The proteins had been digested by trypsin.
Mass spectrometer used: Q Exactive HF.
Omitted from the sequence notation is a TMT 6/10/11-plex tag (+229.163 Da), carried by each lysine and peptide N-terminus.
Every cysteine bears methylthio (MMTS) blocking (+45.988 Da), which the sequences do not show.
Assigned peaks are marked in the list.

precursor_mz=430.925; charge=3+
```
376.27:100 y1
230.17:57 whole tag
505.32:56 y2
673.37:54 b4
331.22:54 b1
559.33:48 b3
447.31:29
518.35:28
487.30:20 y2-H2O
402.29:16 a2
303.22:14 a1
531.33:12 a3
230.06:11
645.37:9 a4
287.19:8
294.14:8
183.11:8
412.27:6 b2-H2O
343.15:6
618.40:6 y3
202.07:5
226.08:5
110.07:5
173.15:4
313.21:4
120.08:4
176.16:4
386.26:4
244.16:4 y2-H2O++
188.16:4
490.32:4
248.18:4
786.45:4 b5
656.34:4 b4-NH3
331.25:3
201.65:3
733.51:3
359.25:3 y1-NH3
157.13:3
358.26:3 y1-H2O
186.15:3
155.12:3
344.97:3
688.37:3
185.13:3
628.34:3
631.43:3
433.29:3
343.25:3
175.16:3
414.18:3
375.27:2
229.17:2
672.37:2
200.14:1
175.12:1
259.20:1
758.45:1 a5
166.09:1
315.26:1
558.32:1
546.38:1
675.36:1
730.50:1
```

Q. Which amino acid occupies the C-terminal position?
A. Lysine, written K.

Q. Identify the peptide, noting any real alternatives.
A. TVENLEK (95%)